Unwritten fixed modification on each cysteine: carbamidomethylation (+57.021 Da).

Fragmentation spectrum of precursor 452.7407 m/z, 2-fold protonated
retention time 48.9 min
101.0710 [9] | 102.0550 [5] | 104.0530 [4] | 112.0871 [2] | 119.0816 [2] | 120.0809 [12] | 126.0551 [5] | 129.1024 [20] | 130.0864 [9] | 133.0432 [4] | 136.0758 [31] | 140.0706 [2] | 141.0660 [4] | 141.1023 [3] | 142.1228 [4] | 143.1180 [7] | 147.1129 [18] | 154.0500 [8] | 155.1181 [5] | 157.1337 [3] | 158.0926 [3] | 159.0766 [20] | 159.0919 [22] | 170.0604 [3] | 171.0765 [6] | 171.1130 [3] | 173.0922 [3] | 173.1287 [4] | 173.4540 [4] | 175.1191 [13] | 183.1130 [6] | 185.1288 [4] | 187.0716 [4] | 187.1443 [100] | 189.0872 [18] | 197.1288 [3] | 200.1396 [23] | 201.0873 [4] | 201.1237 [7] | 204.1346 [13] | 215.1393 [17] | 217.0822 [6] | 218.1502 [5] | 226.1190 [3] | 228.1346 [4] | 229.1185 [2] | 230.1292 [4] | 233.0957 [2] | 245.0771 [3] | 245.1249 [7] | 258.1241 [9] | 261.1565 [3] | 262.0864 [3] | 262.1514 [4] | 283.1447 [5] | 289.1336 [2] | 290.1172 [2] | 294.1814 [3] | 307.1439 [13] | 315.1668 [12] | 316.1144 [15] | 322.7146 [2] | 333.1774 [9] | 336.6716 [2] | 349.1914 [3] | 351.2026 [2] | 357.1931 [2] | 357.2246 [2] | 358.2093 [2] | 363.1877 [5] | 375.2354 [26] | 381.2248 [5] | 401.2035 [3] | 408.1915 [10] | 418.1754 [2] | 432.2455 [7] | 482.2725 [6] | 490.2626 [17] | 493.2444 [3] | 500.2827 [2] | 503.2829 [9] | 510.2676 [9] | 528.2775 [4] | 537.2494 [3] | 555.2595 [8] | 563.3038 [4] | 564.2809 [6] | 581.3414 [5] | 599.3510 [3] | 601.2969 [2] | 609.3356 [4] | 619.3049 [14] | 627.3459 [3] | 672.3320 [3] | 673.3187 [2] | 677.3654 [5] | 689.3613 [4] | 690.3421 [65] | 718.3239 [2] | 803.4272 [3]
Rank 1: TLAEDISR
Confidence in the match: very strong, 99%
Formula: C37H65N11O15 | Error: +0.8 ppm | Backbone bonds with an ion: 7 of 7 | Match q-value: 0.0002 | Taxon: Fusobacterium nucleatum | Order not fixed by the main ion series: none
Interpreted peaks:
y1 175.1191
y2 262.1514
y3 375.2354
y4 490.2626
y5 619.3049
y6 690.3421
y7 803.4272
b2 215.1393
y1-17 158.0926
y2-17 245.1249
y3-18 357.2246
y3-17 358.2093
y5-18 601.2969
y6-18 672.3320
y6-17 673.3187
y6-18^2+ 336.6716
b2-18 197.1288
a2 187.1443
AED internal 316.1144
E immonium 102.0550
R-17 immonium 112.0871
Looks chimeric with: NIIAGSMAK [z=2] - y1 147.1129, y2 218.1502, b2 228.1346, y3 349.1914, y5 493.2444, y6 564.2809, y7 677.3654

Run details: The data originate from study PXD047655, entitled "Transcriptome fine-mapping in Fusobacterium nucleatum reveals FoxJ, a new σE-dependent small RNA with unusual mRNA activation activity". Species: Fusobacterium nucleatum subsp. nucleatum ATCC 23726. Protein cleavage by trypsin. Spectra from Orbitrap Fusion, fragmentation method HCD.